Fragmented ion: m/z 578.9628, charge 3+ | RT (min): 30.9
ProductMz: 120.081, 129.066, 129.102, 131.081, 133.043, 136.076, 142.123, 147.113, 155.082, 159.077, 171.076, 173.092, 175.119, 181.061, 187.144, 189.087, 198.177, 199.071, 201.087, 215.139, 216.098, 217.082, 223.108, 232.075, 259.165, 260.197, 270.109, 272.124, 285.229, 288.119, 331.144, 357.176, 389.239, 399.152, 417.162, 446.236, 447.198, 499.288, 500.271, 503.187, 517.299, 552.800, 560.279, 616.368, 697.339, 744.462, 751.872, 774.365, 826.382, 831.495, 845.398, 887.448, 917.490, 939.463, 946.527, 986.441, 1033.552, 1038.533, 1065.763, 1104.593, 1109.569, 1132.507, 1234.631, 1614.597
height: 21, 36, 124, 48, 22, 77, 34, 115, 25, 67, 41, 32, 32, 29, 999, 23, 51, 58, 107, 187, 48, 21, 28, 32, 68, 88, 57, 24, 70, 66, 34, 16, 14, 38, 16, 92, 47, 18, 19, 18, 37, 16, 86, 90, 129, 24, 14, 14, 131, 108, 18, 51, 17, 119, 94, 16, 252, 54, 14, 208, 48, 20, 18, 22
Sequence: TLESAEASDSKVQELK (99%)
Modified residues: none | Calculated monoisotopic mass: 1733.8683 Da | Mass error: -1.0 ppm | Intensity explained: 65% | Bonds covered: 11 of 15 | From protein: Signal recognition particle subunit SRP72 (A0A5K4F242) | Protein positions: 96-111 | Organism: Schistosoma mansoni | Observed mass: 1733.867 Da | Residues whose order the peaks leave open: T1-L2, E3-E6
Fragment assignments: a(2) (187.144), y(9) (1033.552), y(10) (1104.593), b(2) (215.139), y(1)-H2O (129.102), y(1) (147.113), y(7) (831.495), int AE (201.087), y(8) (946.527), y(5) (616.368), y(2) (260.197), int SA (159.077), int ESA (288.119), int ES-H2O (199.071), int ESA-H2O (270.109), int SA-CO (131.081), y(4) (517.299), int AE-CO (173.092), int AEA (272.124), y(6) (744.462), int ES-CO (189.087), int ES (217.082), y(4)-NH3 (500.271), y(4)-H2O (499.288), int ESAE (417.162), int VQE (357.176), y(10)++ (552.800), y(14)-H2O++ (751.872), y(3) (389.239)
Probable co-eluting peptide: TNSYC(cam)AVIEHNPSSR, 3+, precursor 578.93. Ions: y(1) (175.119), b(2) (216.098), y(4) (446.236), y(5) (560.279), y(6) (697.339), y(7) (826.382), y(8) (939.463), y(9) (1038.533), y(10) (1109.569)

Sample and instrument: The sample derives from Schistosoma mansoni. Sample conditions: material: esophageal fragment; time: adult, 45 days after mouse infection. The proteins underwent trypsin digestion.